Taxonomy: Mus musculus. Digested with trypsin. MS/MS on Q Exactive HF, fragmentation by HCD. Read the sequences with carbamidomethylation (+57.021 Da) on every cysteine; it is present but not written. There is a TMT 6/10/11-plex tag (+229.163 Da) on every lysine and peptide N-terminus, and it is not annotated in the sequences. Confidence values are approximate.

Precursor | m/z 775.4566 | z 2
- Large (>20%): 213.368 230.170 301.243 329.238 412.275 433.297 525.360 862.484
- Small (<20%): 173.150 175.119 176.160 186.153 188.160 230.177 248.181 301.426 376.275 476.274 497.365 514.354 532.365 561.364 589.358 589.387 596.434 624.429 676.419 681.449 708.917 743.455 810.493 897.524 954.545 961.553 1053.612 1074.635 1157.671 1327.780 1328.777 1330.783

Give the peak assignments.
230.170: intact tag, 301.243: a1, 329.238: b1, 376.275: y1, 412.275: b2-CH4SO, 433.297: y2, 476.274: b2, 514.354: y3-H2O, 525.360: b3-CH4SO, 532.365: y3, 561.364: a3, 589.358: b3, 589.387: y4, 624.429: b4-CH4SO, 676.419: y5, 681.449: b5-CH4SO, 743.455: precursor-CH4SO++, 810.493: b6-CH4SO, 862.484: y7, 897.524: b7-CH4SO, 954.545: b8-CH4SO, 961.553: y8, 1053.612: b9-CH4SO, 1074.635: y9, 1157.671: y10-CH4SO

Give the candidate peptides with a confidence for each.
VM(ox)LVGESGVGK
ID confidence: high
Alternative assignments: VM(ox)LLGDSGVGK (very low)
The fragments do not clearly separate these candidates.